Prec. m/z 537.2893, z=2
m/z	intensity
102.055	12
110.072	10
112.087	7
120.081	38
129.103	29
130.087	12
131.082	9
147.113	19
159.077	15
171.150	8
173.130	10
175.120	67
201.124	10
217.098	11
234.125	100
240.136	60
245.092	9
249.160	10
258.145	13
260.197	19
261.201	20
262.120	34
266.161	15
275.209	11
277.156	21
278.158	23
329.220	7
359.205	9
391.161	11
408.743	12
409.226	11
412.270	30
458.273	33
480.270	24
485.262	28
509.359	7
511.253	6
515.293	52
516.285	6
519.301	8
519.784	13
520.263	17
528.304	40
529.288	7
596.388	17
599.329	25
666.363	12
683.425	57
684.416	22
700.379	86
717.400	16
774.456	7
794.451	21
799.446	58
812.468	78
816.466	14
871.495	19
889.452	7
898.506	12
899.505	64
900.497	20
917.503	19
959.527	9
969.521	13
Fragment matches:
imm. E 102.055
imm. H 110.072
imm. F 120.081
y1-H2O 129.103
y1-NH3 130.087
y1 147.113
a2 234.125
b2-NH3 245.092
b2 262.120
y2 275.209
b3 391.161
y3 412.270
y8++ 480.270
y5 596.388
y6 683.425
y7-H2O 794.451
y7 812.468
y8 959.527
ID: NFESAIHKK
Reliability: 0.90
Explained intensity: 35%
Bonds covered: 7 of 8
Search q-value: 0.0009
Source protein: PAS domain S-box protein (C3Y92_00910, A0A4P6HHQ1)
Neutral mass: 1072.564 Da

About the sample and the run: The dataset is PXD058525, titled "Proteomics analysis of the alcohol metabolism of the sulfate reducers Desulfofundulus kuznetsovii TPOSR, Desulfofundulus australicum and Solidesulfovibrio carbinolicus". The sample: material: cells; genotype: wild type; treatment: electron donor: ethanol; dose: 20 mM; medium: sulfate basal medium with cobalt and vitamin B12; time: mid-exponential phase. The digestion used trypsin. Fragmentation by HCD; spectra measured on Orbitrap Exploris 480.